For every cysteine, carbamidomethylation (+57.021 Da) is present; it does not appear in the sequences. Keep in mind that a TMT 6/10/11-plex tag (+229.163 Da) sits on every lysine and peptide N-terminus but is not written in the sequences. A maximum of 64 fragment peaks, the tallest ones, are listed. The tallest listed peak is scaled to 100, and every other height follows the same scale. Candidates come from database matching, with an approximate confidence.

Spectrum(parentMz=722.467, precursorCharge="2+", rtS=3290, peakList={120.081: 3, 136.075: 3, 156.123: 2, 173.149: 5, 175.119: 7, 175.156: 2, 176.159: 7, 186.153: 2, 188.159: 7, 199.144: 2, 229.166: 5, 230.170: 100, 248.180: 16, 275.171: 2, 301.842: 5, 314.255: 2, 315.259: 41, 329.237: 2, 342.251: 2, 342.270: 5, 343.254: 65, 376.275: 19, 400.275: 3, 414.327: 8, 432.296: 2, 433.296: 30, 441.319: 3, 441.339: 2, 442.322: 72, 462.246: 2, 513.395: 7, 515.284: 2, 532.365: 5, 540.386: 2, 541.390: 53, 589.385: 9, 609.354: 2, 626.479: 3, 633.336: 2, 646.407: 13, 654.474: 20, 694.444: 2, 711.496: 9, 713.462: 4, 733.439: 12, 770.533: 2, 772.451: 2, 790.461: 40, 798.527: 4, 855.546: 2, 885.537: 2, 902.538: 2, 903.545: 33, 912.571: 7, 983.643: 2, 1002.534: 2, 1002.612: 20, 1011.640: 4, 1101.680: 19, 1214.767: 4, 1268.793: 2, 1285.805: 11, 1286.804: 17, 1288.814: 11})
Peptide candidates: {"IVVLGSGGVGK": 0.99}
PTMs: only the fixed ones
Theoretical neutral mass: 1442.9226 Da
Intensity explained: 81%
From protein: small monomeric GTPase (RAP1, A0AA49KFH7)
Precursor neutral mass: 1442.919 Da
Annotated peaks: 199.144 [internal VV], 230.170 [intact tag], 315.259 [a(1)], 343.254 [b(1)], 376.275 [y(1)], 414.327 [a(2)], 433.296 [y(2)], 442.322 [b(2)], 513.395 [a(3)], 532.365 [y(3)], 541.390 [b(3)], 589.385 [y(4)], 626.479 [a(4)], 646.407 [y(5)], 654.474 [b(4)], 711.496 [b(5)], 713.462 [precursor-H2O++], 733.439 [y(6)], 770.533 [a(6)], 772.451 [y(7)-H2O], 790.461 [y(7)], 798.527 [b(6)], 855.546 [b(7)], 885.537 [y(8)-H2O], 903.545 [y(8)], 912.571 [b(8)], 983.643 [a(9)], 1002.612 [y(9)], 1011.640 [b(9)], 1101.680 [y(10)]

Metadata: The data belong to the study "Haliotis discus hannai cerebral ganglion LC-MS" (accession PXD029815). The specimen is from Haliotis discus hannai. Sample details: run type: fraction series; material: cerebral ganglion; time of day: 00:00 (group D) and 12:00 (group L) mixed in TMT set. The protein sample was treated with trypsin for digestion. Instrument and fragmentation method: LTQ FT, HCD.